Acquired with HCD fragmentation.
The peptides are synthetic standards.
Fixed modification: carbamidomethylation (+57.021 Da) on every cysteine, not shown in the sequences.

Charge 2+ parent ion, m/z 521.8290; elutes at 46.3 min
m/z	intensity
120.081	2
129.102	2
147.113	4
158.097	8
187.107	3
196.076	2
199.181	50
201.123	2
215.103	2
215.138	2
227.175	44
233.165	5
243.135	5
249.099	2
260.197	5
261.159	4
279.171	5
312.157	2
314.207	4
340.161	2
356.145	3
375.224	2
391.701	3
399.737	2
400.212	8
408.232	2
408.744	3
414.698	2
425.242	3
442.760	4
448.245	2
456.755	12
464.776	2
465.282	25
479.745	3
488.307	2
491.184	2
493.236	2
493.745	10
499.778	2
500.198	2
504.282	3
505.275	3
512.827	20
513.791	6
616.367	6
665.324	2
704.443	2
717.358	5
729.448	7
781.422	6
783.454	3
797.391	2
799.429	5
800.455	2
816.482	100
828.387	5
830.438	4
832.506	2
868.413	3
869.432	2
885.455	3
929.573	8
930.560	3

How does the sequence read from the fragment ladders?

The precursor appears at m/z 521.8290 with charge 2+; its neutral mass is 1041.643 Da.

y ions: C-terminus first, starting mass water plus a proton (19.018):
y1 147.113: +128.095 = K
y2 260.197: +113.084 = L/I
y3 375.224: +115.027 = D
y4 488.307: +113.083 = L/I
y5 616.367: +128.060 = Q
y6 729.448: +113.081 = L/I
y7 816.482: +87.034 = S
y8 929.573: +113.091 = L/I
Beyond the last y ion, up to the whole peptide (MH+): 113.08 = L/I

The b-ion series, read from the N-terminus, with a start of 1.007 (one proton):
b2 227.175: +226.168 = a gap consistent with L/I + L/I
b3 314.207: +87.032 = S
b(n) 783.454: +469.247 = residues not identified by this step
From: last b ion; to: whole peptide (MH+ - H2O); difference: 241.19 = a gap consistent with K + L/I

The spectrum is assigned to LLSLQLDIK, calculated mass 1041.643 Da. Note that the steps do not separate L from I.

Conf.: confident, 99%
Peak identities: 129.10 y1-H2O; 147.11 y1; 199.18 a2; 201.12 internal-LS; 227.18 b2; 260.20 y2; 314.21 b3; 375.22 y3; 399.74 y7-H2O^2; 408.74 y7^2; 465.28 y8^2; 488.31 y4; 512.83 precursor-H2O^2; 616.37 y5; 729.45 y6; 783.45 b7; 816.48 y7; 929.57 y8